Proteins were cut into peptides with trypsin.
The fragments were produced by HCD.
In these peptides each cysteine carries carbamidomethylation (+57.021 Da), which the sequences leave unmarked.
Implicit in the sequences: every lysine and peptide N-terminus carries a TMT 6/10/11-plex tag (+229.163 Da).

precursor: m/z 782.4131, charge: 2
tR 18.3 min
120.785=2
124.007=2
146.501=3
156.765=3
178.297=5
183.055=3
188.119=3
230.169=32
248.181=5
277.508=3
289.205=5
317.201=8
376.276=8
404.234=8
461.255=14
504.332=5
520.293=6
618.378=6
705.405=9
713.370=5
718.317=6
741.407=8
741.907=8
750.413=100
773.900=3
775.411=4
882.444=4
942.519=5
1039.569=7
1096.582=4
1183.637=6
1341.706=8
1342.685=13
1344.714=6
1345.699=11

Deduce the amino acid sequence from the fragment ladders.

Precursor neutral mass is 1562.812 Da (m/z 782.4131, charge state 2+).

y ions in order from the C-terminus, measured from water plus a proton (19.018):
y1 376.276: +357.258 = K(+229.16)
y2 504.332: +128.056 = Q
y3 618.378: +114.046 = N
y4 705.405: +87.027 = S
MH+ exceeds the last y ion by 858.41, corresponding to a gap (residues unknown)

The b ladder begins at 1.007 (a proton) and is read from the N-terminus:
b1 317.201: +316.194 = S with the terminal +229.16
b2 404.234: +87.033 = S
b3 461.255: +57.021 = G

The complement of y 705.405 lies 398.17 from b 461.255: a gap (residues unknown)

The steps fix SSG(398.17 Da)SNQK, where a mass stands for residues that they leave open.

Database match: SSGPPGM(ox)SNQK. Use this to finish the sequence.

398.17: PPGM(ox), 398.162 by calculation
Peptide mass: 1562.813 Da (calculated).

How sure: near certain, 99%
What each peak is: 230.169 intact tag | 289.205 a1 | 317.201 b1 | 376.276 y1 | 404.234 b2 | 461.255 b3 | 504.332 y2 | 618.378 y3 | 705.405 y4 | 750.413 parent-CH4SO++ | 773.900 parent-NH3++ | 882.444 b8-CH4SO | 942.519 y7-CH4SO | 1039.569 y8-CH4SO